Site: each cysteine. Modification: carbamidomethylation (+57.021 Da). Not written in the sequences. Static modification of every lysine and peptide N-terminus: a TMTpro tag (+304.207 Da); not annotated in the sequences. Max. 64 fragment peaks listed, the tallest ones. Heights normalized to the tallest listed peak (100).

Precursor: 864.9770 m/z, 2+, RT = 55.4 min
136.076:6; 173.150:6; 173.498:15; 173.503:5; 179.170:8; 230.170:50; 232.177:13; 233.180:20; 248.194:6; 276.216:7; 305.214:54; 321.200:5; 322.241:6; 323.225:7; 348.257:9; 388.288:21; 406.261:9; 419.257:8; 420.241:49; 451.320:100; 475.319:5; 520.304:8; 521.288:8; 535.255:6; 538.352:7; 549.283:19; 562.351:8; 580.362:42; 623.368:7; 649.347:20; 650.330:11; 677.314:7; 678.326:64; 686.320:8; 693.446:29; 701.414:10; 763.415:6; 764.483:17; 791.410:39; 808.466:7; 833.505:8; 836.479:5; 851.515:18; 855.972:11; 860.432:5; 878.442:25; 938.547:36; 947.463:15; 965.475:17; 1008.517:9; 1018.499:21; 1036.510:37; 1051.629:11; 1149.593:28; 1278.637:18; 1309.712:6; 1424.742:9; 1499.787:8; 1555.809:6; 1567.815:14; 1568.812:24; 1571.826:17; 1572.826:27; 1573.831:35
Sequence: DEELSSALEK, probability 99%
PTMs: only the fixed ones; Calculated mass: 1727.9438 Da; Intensity explained: 62%; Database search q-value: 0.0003; Protein: Tumor susceptibility gene 101 protein (Tsg101, Q6IRE4); Residues: 296-305; Measured neutral mass: 1727.939 Da
Peak identities: y1 at 451.320, b3 at 678.326, intact tag at 305.214, b1 at 420.241, y2 at 580.362, b4 at 791.410, b7 at 1036.510, y6 at 938.547, y3 at 693.446, b8 at 1149.593, b5 at 878.442, b7-H2O at 1018.499, b2 at 549.283, b9 at 1278.637, y5 at 851.515, b6 at 965.475, y4 at 764.483, b6-H2O at 947.463, y7 at 1051.629, a3 at 650.330, precursor-H2O²⁺ at 855.972, a7 at 1008.517, a2 at 521.288, y5-H2O at 833.505, y2-H2O at 562.351, a4 at 763.415, y9 at 1309.712, b5-H2O at 860.432

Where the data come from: Material from Rattus norvegicus was analysed. Recorded for this sample: material: whole brain. The sample was digested using trypsin. The instrument was Orbitrap Fusion, and the fragmentation method was HCD.